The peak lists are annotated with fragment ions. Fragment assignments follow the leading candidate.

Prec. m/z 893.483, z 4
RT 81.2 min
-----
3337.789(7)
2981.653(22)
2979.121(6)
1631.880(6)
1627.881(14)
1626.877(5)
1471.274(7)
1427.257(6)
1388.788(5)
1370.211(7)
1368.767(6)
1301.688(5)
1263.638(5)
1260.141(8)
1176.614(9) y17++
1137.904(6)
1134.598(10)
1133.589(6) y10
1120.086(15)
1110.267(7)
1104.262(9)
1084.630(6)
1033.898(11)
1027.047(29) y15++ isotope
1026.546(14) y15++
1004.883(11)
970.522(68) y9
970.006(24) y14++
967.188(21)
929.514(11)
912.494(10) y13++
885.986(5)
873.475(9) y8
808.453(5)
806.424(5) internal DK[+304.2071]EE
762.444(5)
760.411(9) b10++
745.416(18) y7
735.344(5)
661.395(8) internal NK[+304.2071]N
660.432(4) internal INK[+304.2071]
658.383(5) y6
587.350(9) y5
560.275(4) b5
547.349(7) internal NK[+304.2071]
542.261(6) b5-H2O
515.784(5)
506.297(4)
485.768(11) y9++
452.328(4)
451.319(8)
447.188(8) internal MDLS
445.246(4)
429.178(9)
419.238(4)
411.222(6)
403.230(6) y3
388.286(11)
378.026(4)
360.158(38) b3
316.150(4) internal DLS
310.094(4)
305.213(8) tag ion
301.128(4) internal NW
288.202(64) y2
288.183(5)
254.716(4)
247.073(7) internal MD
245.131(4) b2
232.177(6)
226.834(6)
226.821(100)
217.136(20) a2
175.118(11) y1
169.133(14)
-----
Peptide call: LMDLSINK[+304.2071]NWIDK[+304.2071]EEYPQSAAIDLR (prob. 98%)
Modified residues: a TMTpro tag on K8 and a TMTpro tag on K13; Theoretical neutral mass: 3569.9049 Da; Share of listed intensity explained: 50%; Measured neutral mass: 3569.903 Da

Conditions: The proteins were cleaved with trypsin. Measured on Orbitrap Fusion Lumos.